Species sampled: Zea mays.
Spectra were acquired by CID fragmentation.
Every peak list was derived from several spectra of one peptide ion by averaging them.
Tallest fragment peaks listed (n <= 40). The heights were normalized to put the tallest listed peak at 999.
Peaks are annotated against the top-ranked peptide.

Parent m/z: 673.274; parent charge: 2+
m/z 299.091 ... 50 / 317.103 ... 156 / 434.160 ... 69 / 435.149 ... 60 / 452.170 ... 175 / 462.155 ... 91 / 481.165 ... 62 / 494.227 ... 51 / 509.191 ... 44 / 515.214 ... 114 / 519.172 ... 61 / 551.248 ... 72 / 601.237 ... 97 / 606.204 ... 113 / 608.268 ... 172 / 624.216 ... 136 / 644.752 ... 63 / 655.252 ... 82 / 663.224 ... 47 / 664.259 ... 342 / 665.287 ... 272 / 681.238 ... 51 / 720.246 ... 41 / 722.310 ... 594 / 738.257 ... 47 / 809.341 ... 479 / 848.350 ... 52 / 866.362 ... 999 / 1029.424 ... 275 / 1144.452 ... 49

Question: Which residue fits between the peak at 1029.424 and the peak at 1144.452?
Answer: The two peaks differ by 115.028; this matches aspartate (D), residue mass 115.027.

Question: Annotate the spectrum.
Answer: 866.362 (y10); 722.310 (y8); 809.341 (y9); 664.259 (p-H2O++); 1029.424 (y11); 665.287 (y7); 608.268 (y6); 317.103 (b4); 624.216 (b7); 515.214 (y11++); 606.204 (b7-H2O); 601.237 (y13++); 462.155 (b5-H2O); 551.248 (y5); 644.752 (y14++); 519.172 (b6-H2O); 848.350 (y10-H2O); 681.238 (b8); 494.227 (y4); 299.091 (b4-H2O); 1144.452 (y12); 663.224 (b8-H2O); 738.257 (b9); 720.246 (b9-H2O)

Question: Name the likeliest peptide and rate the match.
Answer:
  GSGDYGSGGGGGFDR	99%

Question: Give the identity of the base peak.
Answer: Assignment for m/z 866.362: y10, i.e. the last 10 residues (GSGGGGGFDR), charge 1+.

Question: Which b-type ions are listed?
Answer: b4, b7, b8 and b9.

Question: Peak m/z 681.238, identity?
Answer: The identity of the m/z 681.238 peak is b8: the first 8 residues (GSGDYGSG), charge 1+.

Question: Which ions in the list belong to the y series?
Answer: y4, y5, y6, y7, y8, y9, y10, y11, y12, y13 and y14.